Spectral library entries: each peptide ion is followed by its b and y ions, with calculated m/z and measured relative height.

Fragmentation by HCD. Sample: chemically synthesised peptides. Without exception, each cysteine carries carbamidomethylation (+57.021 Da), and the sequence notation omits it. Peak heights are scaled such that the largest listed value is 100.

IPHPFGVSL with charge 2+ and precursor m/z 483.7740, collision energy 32
(110.071 10%) Imm-H
(132.102 69%) y1
(211.144 4%) b2
(219.134 100%) y2
(325.176 2%) b6^2+
(348.203 44%) b3
(418.227 4%) b8^2+
(445.256 2%) b4
(592.324 4%) b5
(619.345 8%) y6
(649.346 33%) b6
(748.414 43%) b7
(835.446 17%) b8
(853.457 11%) y8

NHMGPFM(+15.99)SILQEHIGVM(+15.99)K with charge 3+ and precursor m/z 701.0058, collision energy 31
(147.113 22%) y1
(252.109 68%) b2
(294.148 14%) y2
(342.650 4%) b6^2+
(383.150 18%) b3
(415.215 4%) y7^2+
(416.167 12%) b7^2+
(440.171 10%) b4
(450.238 21%) y4
(459.683 8%) b8^2+
(516.226 4%) b9^2+
(535.787 7%) y9^2+
(563.322 13%) y5
(700.381 100%) y6
(709.363 4%) y12^2+
(769.848 4%) b13^2+
(829.424 13%) y7
(831.423 4%) y14^2+
(854.900 3%) b15^2+
(859.934 7%) y15^2+
(904.435 4%) b16^2+
(918.360 10%) b8
(925.454 11%) y16^2+
(957.482 15%) y8
(1070.566 21%) y9
(1270.682 5%) y11

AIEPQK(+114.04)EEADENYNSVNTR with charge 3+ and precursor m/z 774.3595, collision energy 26
(175.119 4%) y1
(185.128 42%) b2
(276.167 5%) y2
(314.171 17%) b3
(390.210 14%) y3
(489.278 8%) y4
(548.755 3%) y9^2+
(576.310 22%) y5
(613.288 2%) b10^2+
(690.353 51%) y6
(706.308 3%) y12^2+
(816.363 4%) b13^2+
(853.416 22%) y7
(891.898 8%) y14^2+
(967.459 15%) y8
(1004.454 100%) y16^2+
(1039.505 3%) b8
(1068.975 14%) y17^2+
(1096.502 7%) y9
(1211.529 6%) y10
(1282.566 5%) y11
(1411.608 3%) y12

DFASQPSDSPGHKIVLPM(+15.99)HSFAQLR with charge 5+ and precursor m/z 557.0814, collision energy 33
(175.119 32%) y1
(263.103 90%) b2
(288.203 7%) y2
(334.140 50%) b3
(416.262 4%) y3
(421.172 18%) b4
(429.733 37%) y7^2+
(487.299 20%) y4
(503.250 5%) y8^2+
(519.297 4%) y13^3+
(549.230 9%) b5
(551.777 100%) y9^2+
(564.984 5%) y14^3+
(608.319 27%) y10^2+
(616.342 31%) y16^3+
(634.367 50%) y5
(645.352 26%) y17^3+
(657.853 12%) y11^2+
(683.695 25%) y18^3+
(712.705 29%) y19^3+
(714.395 13%) y12^2+
(721.399 76%) y6
(745.056 56%) y20^3+
(778.443 18%) y13^2+
(858.458 45%) y7
(924.009 10%) y16^2+
(967.525 7%) y17^2+
(1005.493 5%) y8
(1102.546 23%) y9

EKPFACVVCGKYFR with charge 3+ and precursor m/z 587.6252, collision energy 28
(175.119 1%) y1
(258.145 2%) b2
(415.703 2%) y6^2+
(465.237 2%) y7^2+
(485.251 3%) y3
(594.786 4%) y9^2+
(630.305 12%) y10^2+
(670.367 4%) y5
(703.839 9%) y11^2+
(752.365 100%) y12^2+
(830.398 8%) y6
(832.402 1%) b7
(929.466 6%) y7
(1028.535 3%) y8
(1188.565 3%) y9
(1259.602 3%) y10

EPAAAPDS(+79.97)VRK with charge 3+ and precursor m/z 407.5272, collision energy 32
(147.113 10%) y1
(201.645 4%) y3^2+
(227.103 3%) b2
(303.214 13%) y2
(391.184 100%) y6^2+
(402.282 18%) y3
(426.702 18%) y7^2+
(781.360 33%) y6
(852.398 5%) y7

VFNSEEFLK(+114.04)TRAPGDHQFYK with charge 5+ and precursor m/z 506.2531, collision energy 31
(147.113 37%) y1
(247.144 29%) b2
(310.176 16%) y2
(361.187 14%) b3
(361.685 12%) y5^2+
(440.555 14%) y11^3+
(448.219 17%) b4
(457.245 20%) y3
(489.253 5%) b11^3+
(496.235 15%) y8^2+
(521.267 55%) y12^3+
(531.754 4%) y9^2+
(558.962 84%) y13^3+
(564.290 5%) b14^3+
(577.262 9%) b5
(585.303 17%) y4
(602.632 6%) b15^3+
(607.985 61%) y14^3+
(609.804 24%) y10^2+
(650.999 7%) y15^3+
(660.328 72%) y11^2+
(706.304 9%) b6
(722.362 20%) y5
(723.024 8%) y17^3+
(733.375 7%) b11^2+
(781.397 100%) y12^2+
(837.939 63%) y13^2+
(894.410 6%) y7
(903.444 7%) b15^2+
(911.473 26%) y14^2+
(975.995 21%) y15^2+
(991.463 11%) y8

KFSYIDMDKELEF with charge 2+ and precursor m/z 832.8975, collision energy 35
(166.086 67%) y1
(276.171 100%) b2
(295.129 20%) y2
(363.203 47%) b3
(526.266 40%) b4
(629.295 47%) b10^2+
(639.350 53%) b5
(665.350 27%) y5
(685.837 20%) b11^2+
(750.358 13%) b12^2+
(754.377 47%) b6
(780.377 13%) y6
(885.417 20%) b7
(911.418 13%) y7
(1000.444 73%) b8
(1026.445 13%) y8
(1128.539 20%) b9
(1139.529 7%) y9
(1257.582 13%) b10

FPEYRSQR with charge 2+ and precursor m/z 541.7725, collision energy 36
(175.119 47%) y1
(245.128 14%) b2
(273.659 1%) y4^2+
(303.178 5%) y2
(355.191 100%) y5^2+
(374.171 8%) b3
(390.210 19%) y3
(419.712 7%) y6^2+
(468.238 83%) y7^2+
(537.234 1%) b4
(693.336 17%) b5
(709.374 6%) y5
(780.367 8%) b6
(838.417 6%) y6
(908.426 13%) b7
(935.469 5%) y7

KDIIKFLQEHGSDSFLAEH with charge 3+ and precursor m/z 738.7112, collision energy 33
(156.077 100%) y1
(244.129 12%) b2
(285.119 12%) y2
(356.156 11%) y3
(357.213 12%) b3
(469.241 3%) y4
(470.297 7%) b4
(550.244 4%) y10^2+
(598.392 2%) b5
(626.856 2%) b10^2+
(703.341 3%) y6
(735.336 2%) y13^2+
(756.396 3%) b13^2+
(799.912 3%) b14^2+
(808.871 3%) y14^2+
(872.918 5%) y15^2+
(873.446 8%) b15^2+
(905.400 2%) y8
(929.460 2%) y16^2+
(929.989 5%) b16^2+
(962.421 6%) y9
(965.507 2%) b17^2+
(1030.028 1%) b18^2+
(1043.516 2%) y18^2+
(1099.480 3%) y10

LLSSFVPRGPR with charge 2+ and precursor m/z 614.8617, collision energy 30
(175.119 84%) y1
(227.175 82%) b2
(291.677 15%) y5^2+
(314.207 12%) b3
(329.193 34%) y3
(341.211 12%) y6^2+
(414.746 10%) y7^2+
(458.262 8%) y8^2+
(501.778 85%) y9^2+
(558.320 47%) y10^2+
(582.347 77%) y5
(647.376 10%) b6
(681.415 14%) y6
(828.484 14%) y7
(915.516 12%) y8
(1002.548 100%) y9

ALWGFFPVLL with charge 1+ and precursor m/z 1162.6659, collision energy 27
(245.186 19%) y2
(428.229 13%) b4
(441.307 100%) y4
(575.298 49%) b5
(588.376 48%) y5
(722.366 75%) b6
(819.419 13%) b7
(918.487 43%) b8
(978.545 13%) y8
(1031.571 44%) b9